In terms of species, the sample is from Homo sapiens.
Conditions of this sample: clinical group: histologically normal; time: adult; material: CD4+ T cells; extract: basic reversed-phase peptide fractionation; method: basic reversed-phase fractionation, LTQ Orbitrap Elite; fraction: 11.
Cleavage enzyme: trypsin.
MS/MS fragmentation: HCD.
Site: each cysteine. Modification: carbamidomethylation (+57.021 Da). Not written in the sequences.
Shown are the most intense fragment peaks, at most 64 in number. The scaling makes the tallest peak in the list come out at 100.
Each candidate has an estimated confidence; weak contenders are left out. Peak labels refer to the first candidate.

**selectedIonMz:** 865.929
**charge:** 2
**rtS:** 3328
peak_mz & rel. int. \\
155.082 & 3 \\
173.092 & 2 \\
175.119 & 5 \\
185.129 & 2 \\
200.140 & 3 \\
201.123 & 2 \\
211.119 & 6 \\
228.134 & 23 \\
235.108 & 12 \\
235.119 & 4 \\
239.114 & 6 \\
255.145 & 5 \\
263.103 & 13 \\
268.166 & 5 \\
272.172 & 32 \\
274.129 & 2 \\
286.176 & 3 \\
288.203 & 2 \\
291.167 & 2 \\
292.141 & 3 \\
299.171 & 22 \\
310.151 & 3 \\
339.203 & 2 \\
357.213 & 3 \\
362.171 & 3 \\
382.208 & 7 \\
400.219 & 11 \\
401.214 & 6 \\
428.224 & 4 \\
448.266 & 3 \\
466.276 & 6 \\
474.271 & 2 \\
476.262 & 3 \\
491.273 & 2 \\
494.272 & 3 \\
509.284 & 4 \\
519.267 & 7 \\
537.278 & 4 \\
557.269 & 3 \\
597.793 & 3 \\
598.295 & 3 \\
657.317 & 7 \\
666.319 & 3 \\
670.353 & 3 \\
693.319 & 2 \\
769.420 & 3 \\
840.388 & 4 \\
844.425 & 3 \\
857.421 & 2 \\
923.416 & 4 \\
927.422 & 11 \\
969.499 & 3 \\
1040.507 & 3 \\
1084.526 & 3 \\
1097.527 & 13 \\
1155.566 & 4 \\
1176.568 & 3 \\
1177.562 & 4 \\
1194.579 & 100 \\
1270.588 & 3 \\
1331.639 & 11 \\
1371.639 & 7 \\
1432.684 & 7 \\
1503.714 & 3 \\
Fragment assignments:
175.119,y1 +R
272.172,y2 +P
401.214,y3 +E
693.319,y5 +YE
840.388,y6 +F
927.422,y7 +S
1040.507,y8 +I
1097.527,y9 +G
1194.579,y10 +P
597.793,y10 2+
1331.639,y11 +H
666.319,y11 2+
1432.684,y12 +T
1503.714,y13 +A
228.134,b2 +(+43.01)-AL
299.171,b3 +A
400.219,b4 +T
537.278,b5 +H
255.145,y2-NH3
1176.568,y10-H2O
1177.562,y10-NH3
657.317,y11-H2O 2+
382.208,b4-H2O
519.267,b5-H2O
200.140,a2
509.284,a5
857.421,p-NH3 2+
155.082,PG internal
173.092,AT internal
185.129,LA internal
201.123,IS internal
211.119,TH-CO internal
235.108,SF internal
235.119,HP internal
239.114,TH internal
268.166,PGI internal
286.176,LAT internal
292.141,HPG internal
310.151,ATH internal
598.295,y10 2+ isotope
Peptide candidates:
1. (+43.01)-ALATHPGISFYEEPR: secure
Mods: carbamylation on the N-terminus; Molecular formula: C78H115N21O24; Calculated mass: 1729.8424 Da; Share of listed intensity explained: 81%; Organism: Homo sapiens; Measured neutral mass: 1729.843 Da; Residues whose order the peaks leave open: A1-L2, Y11-E12